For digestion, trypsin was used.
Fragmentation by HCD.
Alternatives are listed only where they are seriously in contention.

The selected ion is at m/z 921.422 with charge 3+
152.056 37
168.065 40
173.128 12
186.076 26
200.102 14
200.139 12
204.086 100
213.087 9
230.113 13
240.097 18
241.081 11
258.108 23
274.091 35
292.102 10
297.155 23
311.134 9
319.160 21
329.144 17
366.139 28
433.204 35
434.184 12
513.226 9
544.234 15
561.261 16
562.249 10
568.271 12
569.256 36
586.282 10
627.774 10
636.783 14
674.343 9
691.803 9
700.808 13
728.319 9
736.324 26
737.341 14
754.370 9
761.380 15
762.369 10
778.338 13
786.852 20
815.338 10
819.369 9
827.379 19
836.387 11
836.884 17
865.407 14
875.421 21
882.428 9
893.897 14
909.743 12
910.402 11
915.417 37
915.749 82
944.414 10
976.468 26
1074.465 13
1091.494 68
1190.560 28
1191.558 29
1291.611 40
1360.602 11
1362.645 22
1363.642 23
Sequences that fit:
1. QEAKEPAQC[Carbamidomethyl]TEQATVDTNSLQNGDK [0.99]
Elemental formula: C110H180N34O47S
Matched intensity: 70%
Bond coverage: 17 of 24
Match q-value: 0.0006
Order taken from the database: Q1-E2, K4-E5, P6-A7, C9-E11, G23-K25
Matched peaks: p-NH3+++ 915.75, y10 1091.49, y12 1291.61, p-H2O+++ 915.42, b5-NH3 569.26, y4 433.20, y11 M+1 1191.56, y11 1190.56, y9 976.47, b13++ 736.32, b2 258.11, y13 M+1 1363.64, internal-PAQ 297.16, y13 1362.65, y3 319.16, y8 875.42, b14++ 786.85, b15-H2O++ 827.38, b2-H2O 240.10, b3 329.14, b15++ M+1 836.88, y5 561.26, y7 761.38, y5-NH3 544.23, b11++ 636.78, b8-NH3 865.41, b16++ 893.90, b7-NH3 737.34, internal-AQ 200.10, b12++ 700.81, b14-NH3++ 778.34, a2 230.11, y10-NH3 1074.47, internal-AK 200.14, b5-H2O 568.27, b2-NH3 241.08, b15++ 836.39, b11-H2O++ 627.77, b5 586.28, b17++ 944.41, b8 882.43, y6 674.34, b7 754.37, b12-H2O++ 691.80, b3-H2O 311.13